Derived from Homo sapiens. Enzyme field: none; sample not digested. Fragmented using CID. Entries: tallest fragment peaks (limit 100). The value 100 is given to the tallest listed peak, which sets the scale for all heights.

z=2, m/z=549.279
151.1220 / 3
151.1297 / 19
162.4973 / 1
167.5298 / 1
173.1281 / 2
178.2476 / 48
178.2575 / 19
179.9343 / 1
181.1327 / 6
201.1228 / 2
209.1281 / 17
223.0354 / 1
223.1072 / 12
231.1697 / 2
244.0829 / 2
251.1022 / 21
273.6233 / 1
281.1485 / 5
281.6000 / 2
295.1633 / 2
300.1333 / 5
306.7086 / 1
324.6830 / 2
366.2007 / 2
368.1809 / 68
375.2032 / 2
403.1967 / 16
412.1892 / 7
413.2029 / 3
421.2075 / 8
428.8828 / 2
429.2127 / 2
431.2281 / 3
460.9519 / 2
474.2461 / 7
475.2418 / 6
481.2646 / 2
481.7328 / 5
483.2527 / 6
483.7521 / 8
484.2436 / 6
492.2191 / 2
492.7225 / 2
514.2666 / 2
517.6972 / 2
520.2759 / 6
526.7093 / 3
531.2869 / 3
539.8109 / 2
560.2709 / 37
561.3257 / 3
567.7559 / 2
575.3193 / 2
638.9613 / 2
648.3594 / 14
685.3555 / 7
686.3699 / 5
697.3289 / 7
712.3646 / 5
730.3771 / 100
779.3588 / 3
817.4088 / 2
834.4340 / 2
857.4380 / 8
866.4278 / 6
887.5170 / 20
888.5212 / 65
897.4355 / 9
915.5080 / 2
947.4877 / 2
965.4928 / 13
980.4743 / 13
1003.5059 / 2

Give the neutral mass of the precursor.
A neutral mass of 1096.543 Da follows from (m/z − 1.00728) × 2.

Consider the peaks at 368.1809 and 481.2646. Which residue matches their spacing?
Peak-to-peak difference 113.0837; matches leucine or isoleucine (L/I), residue mass 113.0841.

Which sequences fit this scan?
SLPDFGISYV (0.99)

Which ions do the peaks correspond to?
{"730.3771": "b7", "368.1809": "y3", "560.2709": "b5", "980.4743": "b9", "897.4355": "y8", "421.2075": "GISY internal", "685.3555": "y6", "520.2759": "y5-H2O", "281.1485": "y2", "712.3646": "b7-H2O", "413.2029": "b4", "817.4088": "b8", "201.1228": "b2", "481.2646": "y4", "173.1281": "a2"}

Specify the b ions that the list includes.
b2, b4, b5, b7, b8 and b9.

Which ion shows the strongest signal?
That's b7 at m/z 730.3771, in other words the first 7 residues (SLPDFGI), charge 1+.

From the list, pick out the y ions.
y2, y3, y4, y6 and y8.